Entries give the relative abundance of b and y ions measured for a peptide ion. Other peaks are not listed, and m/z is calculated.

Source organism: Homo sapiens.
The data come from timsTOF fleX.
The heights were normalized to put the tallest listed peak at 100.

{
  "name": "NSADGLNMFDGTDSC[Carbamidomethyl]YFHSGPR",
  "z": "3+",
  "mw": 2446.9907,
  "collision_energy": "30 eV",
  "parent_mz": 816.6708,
  "ms2": [[1498.60, 14.23, "y13"], [1383.57, 18.31, "y12"], [1223.50, 20.68, "b12"], [1167.48, 20.34, "y21 2+"], [1137.45, 28.47, "b21 2+"], [1123.97, 82.37, "y20 2+"], [1110.48, 9.16, "y9"], [1088.92, 14.92, "b20 2+"], [1088.45, 37.28, "y19 2+"], [1065.43, 23.73, "b10"], [1030.93, 100.00, "y18 2+"], [1023.45, 25.42, "y8"], [1016.89, 18.31, "b18 2+"], [1002.42, 56.93, "y17 2+"], [950.40, 23.73, "b9"], [945.88, 65.09, "y16 2+"], [888.86, 25.42, "y15 2+"], [863.42, 7.46, "y7"], [823.34, 94.24, "y14 2+"], [803.34, 21.35, "b8"], [749.80, 41.70, "y13 2+"], [700.35, 20.68, "y6"], [692.29, 16.94, "y12 2+"], [672.29, 16.61, "b7"], [663.78, 21.69, "y11 2+"], [613.26, 33.89, "y10 2+"], [558.25, 46.44, "b6"], [555.74, 32.20, "y9 2+"], [553.28, 24.40, "y5"], [512.23, 28.81, "y8 2+"], [445.17, 30.18, "b5"], [416.23, 41.70, "y4"], [388.15, 79.00, "b4"], [329.19, 6.10, "y3"], [273.12, 54.59, "b3"]]
}

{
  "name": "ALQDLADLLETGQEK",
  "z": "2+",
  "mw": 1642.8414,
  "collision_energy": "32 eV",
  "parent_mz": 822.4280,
  "ms2": [[1331.67, 73.88, "y12"], [1103.56, 100.00, "y10"], [1082.57, 51.12, "b10"], [1032.52, 40.92, "y9"], [953.53, 29.54, "b9"], [917.49, 51.12, "y8"], [840.45, 63.62, "b8"], [804.41, 52.29, "y7"], [727.36, 42.04, "b7"], [691.33, 62.50, "y6"], [612.34, 95.46, "b6"], [562.28, 71.58, "y5"], [541.30, 85.21, "b5"], [461.24, 70.46, "y4"], [428.21, 63.62, "b4"]]
}

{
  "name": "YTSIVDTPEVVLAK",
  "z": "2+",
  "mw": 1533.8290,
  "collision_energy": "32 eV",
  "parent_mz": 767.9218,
  "ms2": [[1270.73, 33.18, "y12"], [1204.61, 22.28, "b11"], [1183.69, 32.18, "y11"], [1070.61, 100.00, "y10"], [1006.47, 21.29, "b9"], [971.54, 68.80, "y9"], [856.51, 55.96, "y8"], [780.38, 45.56, "b7"], [755.47, 35.64, "y7"], [679.33, 61.38, "b6"], [658.41, 27.73, "y6"], [564.30, 34.16, "b5"], [465.23, 45.04, "b4"], [430.30, 30.69, "y4"], [352.15, 45.56, "b3"], [331.23, 37.13, "y3"], [265.12, 34.16, "b2"]]
}

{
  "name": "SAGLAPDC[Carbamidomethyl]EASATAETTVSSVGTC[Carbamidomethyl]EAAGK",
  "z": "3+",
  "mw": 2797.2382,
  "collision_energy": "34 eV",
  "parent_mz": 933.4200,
  "ms2": [[1431.61, 32.98, "b15"], [1302.56, 25.78, "b14"], [1200.02, 96.92, "y24 2+"], [1165.55, 83.50, "y12"], [1066.48, 56.69, "y11"], [1059.44, 20.62, "b11"], [979.45, 34.01, "y10"], [972.41, 55.66, "b10"], [892.42, 12.37, "y9"], [793.35, 72.17, "y8"], [772.33, 80.42, "b8"], [736.33, 80.42, "y7"], [684.33, 69.09, "y14 2+"], [635.28, 56.69, "y6"], [633.80, 59.81, "y13 2+"], [612.30, 100.00, "b7"], [475.25, 87.65, "y5"], [400.22, 74.22, "b5"]]
}

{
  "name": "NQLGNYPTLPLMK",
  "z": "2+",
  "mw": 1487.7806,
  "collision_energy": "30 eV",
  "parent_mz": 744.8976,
  "ms2": [[1246.69, 59.47, "y11"], [1211.64, 40.55, "b11"], [1133.60, 48.66, "y10"], [1076.58, 52.25, "y9"], [1001.51, 51.37, "b9"], [962.54, 35.13, "y8"], [799.47, 72.95, "y7"], [690.32, 63.96, "b6"], [527.26, 36.04, "b5"], [488.29, 100.00, "y4"], [413.21, 52.25, "b4"], [356.19, 68.46, "b3"], [278.15, 50.44, "y2"], [243.11, 90.97, "b2"]]
}

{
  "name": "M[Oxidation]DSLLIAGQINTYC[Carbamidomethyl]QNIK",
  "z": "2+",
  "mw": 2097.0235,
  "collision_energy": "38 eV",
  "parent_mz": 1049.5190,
  "ms2": [[1338.65, 66.31, "y11"], [1281.63, 22.11, "y10"], [1058.56, 100.00, "b10"], [1040.48, 85.25, "y8"], [945.47, 60.01, "b9"], [760.39, 56.84, "b7"], [689.35, 53.66, "b6"], [576.27, 75.78, "b5"], [463.19, 57.91, "b4"], [374.24, 78.96, "y3"]]
}

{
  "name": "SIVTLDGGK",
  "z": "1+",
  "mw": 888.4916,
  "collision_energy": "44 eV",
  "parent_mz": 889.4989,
  "ms2": [[743.39, 65.33, "b8"], [689.38, 43.55, "y7"], [686.37, 56.45, "b7"], [629.35, 100.00, "b6"], [590.31, 83.89, "y6"], [489.27, 54.05, "y5"], [401.24, 87.89, "b4"], [376.18, 63.72, "y4"], [300.19, 51.61, "b3"], [261.16, 95.17, "y3"]]
}

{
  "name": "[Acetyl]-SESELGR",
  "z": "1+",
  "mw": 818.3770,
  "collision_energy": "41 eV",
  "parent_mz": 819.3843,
  "ms2": [[690.34, 11.46, "y6"], [588.25, 88.53, "b5"], [561.30, 61.47, "y5"], [475.17, 26.05, "b4"], [474.27, 64.60, "y4"], [345.22, 100.00, "y3"]]
}

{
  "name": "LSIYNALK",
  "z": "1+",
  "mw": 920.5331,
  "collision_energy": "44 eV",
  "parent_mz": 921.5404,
  "ms2": [[808.46, 26.81, "y7"], [775.43, 63.92, "b7"], [721.42, 43.31, "y6"], [662.35, 100.00, "b6"], [608.34, 53.61, "y5"], [591.31, 40.21, "b5"]]
}